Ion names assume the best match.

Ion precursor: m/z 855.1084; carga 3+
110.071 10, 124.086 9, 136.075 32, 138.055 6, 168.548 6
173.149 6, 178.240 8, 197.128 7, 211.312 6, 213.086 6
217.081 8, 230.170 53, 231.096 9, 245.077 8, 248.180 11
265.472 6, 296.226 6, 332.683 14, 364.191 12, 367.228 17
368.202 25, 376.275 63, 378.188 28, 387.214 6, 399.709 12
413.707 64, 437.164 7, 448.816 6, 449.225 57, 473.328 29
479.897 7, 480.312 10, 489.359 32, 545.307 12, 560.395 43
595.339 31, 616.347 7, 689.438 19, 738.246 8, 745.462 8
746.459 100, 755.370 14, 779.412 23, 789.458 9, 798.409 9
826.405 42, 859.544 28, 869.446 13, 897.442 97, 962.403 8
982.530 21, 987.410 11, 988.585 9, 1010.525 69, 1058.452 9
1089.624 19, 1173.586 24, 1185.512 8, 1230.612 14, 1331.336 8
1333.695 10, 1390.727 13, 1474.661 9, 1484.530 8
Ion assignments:
| m/z | ion |
|---|---|
| 376.28 | y1+ +K(tmt) |
| 489.36 | y2+ +L |
| 560.40 | y3+ +A |
| 689.44 | y4+ +E |
| 746.46 | y5+ +G |
| 859.54 | y6+ +I |
| 988.59 | y7+ +E |
| 1089.62 | y8+ +T |
| 1333.70 | y10+ +N(deam)E |
| 1390.73 | y11+ +G |
| 367.23 | b1+ +(tmt)-H |
| 480.31 | b2+ +I |
| 595.34 | b3+ +D |
| 755.37 | b4+ +C(cam) |
| 378.19 | b4++ |
| 826.41 | b5+ +A |
| 413.71 | b5++ |
| 897.44 | b6+ +A |
| 449.23 | b6++ |
| 1010.53 | b7+ +I |
| 1173.59 | b8+ +Y |
| 1230.61 | b9+ +G |
| 798.41 | a5+ |
| 869.45 | a6+ |
| 982.53 | a7+ |
| 213.09 | ET-H2O internal |
| 217.08 | N(deam)E-CO internal |
| 231.10 | ET internal |
| 245.08 | N(deam)E internal |
| 110.07 | immonium H |
| 136.08 | immonium Y |
| 230.17 | cleaved tag |
Peptide candidates: {"(tmt)-HIDC(cam)AAIYGN(deam)ETEIGEALK(tmt)": "strong, 95%"}
PTMs: a TMT 6/10/11-plex tag on the N-terminus, carbamidomethylation on C4, deamidation on N10 and a TMT 6/10/11-plex tag on K19 | Formula: C106[13C]8H181N25[15N]2O37S | Monoisotopic mass: 2562.3041 Da | Cleavages seen: 17 of 18 | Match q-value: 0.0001 | Protein's organism: Felis catus | Neutral mass: 2562.303 Da | Order not shown by the fragments: N10-E11

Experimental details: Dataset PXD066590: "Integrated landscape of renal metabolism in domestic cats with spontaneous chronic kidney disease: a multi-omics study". Species: Felis catus. Experimental condition: material: kidney cortex. Digestion protease: trypsin. Note that the instrument was Orbitrap Fusion Lumos.